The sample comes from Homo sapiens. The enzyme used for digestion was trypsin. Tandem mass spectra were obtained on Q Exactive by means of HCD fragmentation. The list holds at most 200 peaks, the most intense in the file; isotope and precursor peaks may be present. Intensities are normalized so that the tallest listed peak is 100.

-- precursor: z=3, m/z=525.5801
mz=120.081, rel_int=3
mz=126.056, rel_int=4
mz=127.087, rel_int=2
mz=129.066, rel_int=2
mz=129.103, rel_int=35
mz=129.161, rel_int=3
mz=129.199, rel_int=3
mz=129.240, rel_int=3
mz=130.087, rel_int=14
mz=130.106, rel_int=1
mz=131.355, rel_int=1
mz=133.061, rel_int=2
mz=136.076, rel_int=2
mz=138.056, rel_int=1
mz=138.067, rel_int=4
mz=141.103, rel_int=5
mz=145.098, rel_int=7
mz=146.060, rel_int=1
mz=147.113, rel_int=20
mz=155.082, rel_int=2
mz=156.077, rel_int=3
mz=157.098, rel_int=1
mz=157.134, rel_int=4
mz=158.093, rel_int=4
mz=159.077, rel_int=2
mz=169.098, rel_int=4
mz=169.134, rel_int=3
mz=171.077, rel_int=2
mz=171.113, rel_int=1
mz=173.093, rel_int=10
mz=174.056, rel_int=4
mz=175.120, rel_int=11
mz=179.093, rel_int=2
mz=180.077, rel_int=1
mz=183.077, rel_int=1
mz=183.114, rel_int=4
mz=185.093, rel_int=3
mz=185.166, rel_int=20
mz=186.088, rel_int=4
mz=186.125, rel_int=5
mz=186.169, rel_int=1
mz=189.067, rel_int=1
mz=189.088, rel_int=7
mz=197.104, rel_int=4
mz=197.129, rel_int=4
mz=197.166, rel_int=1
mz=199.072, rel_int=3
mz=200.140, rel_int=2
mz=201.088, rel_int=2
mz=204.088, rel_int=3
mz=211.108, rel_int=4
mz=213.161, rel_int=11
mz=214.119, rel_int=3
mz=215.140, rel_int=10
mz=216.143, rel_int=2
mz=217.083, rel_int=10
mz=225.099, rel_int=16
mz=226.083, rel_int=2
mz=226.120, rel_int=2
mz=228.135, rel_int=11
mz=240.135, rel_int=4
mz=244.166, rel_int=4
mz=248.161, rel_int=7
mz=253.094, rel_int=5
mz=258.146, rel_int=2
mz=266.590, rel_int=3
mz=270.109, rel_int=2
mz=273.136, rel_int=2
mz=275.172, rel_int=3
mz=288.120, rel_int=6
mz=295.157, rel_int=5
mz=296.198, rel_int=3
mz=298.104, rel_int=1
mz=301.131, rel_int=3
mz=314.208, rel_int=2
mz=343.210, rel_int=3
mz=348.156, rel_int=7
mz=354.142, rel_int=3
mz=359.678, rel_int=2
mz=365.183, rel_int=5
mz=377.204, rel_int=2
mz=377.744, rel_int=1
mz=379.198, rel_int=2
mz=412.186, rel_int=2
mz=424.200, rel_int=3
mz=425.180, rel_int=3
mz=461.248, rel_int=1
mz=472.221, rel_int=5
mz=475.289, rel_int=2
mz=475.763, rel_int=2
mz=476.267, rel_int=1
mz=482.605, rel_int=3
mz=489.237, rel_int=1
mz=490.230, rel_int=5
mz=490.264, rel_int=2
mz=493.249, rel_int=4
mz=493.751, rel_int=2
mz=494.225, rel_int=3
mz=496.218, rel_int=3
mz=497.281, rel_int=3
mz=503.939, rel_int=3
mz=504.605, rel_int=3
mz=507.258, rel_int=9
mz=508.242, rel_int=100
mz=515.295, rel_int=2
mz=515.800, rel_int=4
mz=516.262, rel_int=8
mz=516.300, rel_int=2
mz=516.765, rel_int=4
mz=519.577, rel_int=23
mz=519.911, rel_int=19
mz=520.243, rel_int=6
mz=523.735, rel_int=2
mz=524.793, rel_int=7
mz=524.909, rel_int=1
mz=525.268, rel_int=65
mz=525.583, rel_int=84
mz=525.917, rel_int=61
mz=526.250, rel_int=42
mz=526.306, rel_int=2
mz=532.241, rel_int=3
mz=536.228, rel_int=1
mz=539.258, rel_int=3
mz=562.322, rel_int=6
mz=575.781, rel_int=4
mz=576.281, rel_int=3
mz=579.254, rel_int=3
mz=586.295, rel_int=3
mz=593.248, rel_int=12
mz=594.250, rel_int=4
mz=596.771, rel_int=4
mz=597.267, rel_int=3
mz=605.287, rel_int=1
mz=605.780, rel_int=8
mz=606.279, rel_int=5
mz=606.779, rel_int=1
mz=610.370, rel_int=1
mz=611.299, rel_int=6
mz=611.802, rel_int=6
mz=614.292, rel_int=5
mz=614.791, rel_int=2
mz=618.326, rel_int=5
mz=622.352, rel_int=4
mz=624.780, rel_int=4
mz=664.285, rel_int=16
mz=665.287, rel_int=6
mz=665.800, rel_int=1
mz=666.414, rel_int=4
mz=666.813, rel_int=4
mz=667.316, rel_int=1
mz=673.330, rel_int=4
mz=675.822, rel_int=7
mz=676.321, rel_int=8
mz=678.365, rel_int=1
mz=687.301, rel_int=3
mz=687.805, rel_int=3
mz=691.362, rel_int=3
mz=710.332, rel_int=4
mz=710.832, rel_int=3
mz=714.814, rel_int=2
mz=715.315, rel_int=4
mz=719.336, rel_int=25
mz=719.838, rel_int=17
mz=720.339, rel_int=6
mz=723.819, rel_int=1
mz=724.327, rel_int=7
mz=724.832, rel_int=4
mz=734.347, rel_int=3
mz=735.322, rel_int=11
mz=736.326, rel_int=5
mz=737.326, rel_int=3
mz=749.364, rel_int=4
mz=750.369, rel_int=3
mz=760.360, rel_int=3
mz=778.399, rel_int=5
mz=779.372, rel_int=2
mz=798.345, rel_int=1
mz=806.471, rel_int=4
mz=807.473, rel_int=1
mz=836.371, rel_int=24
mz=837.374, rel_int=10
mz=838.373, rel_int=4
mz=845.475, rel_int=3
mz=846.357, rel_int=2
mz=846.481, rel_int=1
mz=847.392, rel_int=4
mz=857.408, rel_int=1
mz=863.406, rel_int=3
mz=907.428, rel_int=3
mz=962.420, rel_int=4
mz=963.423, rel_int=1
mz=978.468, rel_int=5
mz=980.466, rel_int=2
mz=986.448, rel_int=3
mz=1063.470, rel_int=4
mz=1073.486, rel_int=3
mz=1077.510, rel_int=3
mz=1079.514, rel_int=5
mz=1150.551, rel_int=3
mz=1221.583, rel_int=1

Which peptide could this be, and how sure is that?
HSEAATAQREEW[Dioxidation]K (90%)

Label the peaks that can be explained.
147.113,y1
365.183,y2
494.225,y3
779.372,y5
907.428,y6
978.468,y7
1079.514,y8
1150.551,y9
575.781,y9^2
1221.583,y10
611.299,y10^2
675.822,y11^2
719.336,y12^2
225.099,b2
354.142,b3
425.180,b4
496.218,b5
605.780,b11^2
714.814,b12^2
129.103,y1-H2O
130.087,y1-NH3
348.156,y2-NH3
666.813,y11-H2O^2
710.332,y12-H2O^2
204.088,b4-H2O^2
579.254,b6-H2O
596.771,b11-H2O^2
197.104,a2
519.577,precursor-H2O^3
525.583,precursor^3
270.109,internal-SEA-H2O
288.120,internal-SEA
519.911,precursor-H2O^3 iso1
520.243,precursor-H2O^3 iso2
525.917,precursor^3 iso1
526.250,precursor^3 iso2
576.281,y9^2 iso1
597.267,b11-H2O^2 iso1
606.279,b11^2 iso1
606.779,b11^2 iso2
611.802,y10^2 iso1
667.316,y11-H2O^2 iso1
676.321,y11^2 iso1
710.832,y12-H2O^2 iso1
719.838,y12^2 iso1
720.339,y12^2 iso2

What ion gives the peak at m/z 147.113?
You are looking at y1 at m/z 147.113, which corresponds to the last residue (K), charge 1+.